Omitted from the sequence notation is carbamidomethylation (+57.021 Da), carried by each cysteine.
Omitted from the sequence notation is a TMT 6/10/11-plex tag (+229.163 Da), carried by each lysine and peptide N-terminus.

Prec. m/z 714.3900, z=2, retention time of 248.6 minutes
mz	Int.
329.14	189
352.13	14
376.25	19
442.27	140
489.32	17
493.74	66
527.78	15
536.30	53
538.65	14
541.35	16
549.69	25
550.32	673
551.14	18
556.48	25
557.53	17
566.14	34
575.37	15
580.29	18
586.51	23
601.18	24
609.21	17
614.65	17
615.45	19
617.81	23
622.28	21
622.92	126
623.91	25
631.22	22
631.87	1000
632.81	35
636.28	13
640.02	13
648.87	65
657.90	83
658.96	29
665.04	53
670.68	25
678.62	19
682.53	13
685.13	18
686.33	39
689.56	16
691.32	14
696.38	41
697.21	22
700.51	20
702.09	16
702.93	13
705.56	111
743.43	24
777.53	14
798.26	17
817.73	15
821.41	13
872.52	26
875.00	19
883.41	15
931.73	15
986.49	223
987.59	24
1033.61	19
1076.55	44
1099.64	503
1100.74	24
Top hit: VLPGFENIYF (98%)
Molecular formula: C68[13C]4H103N12[15N]O17
Intensity explained: 29%
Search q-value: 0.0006
Measured neutral mass: 1426.765 Da
Stretches of unproven order: V1-L2, P3-F5, N7-I8, Y9-F10
What each peak is: 329.14: y2 | 442.27: y3 or b2 | 705.56: prec-18^2+ | 743.43: b5 | 872.52: b6 | 986.49: y8 | 987.59: y8 M+1 | 1099.64: y9 or b8

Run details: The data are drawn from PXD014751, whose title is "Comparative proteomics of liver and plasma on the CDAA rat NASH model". The sample analysed here came from Rattus norvegicus. Experimental condition: strain: Han Wistar (RjHan:WI); time: 12 weeks on diet; diet: CDAA and CSAA animals mixed in one TMT plex. The digest was prepared with trypsin. Instrument: Orbitrap Fusion Lumos, CID. Fragment tolerance: 0.5 m/z.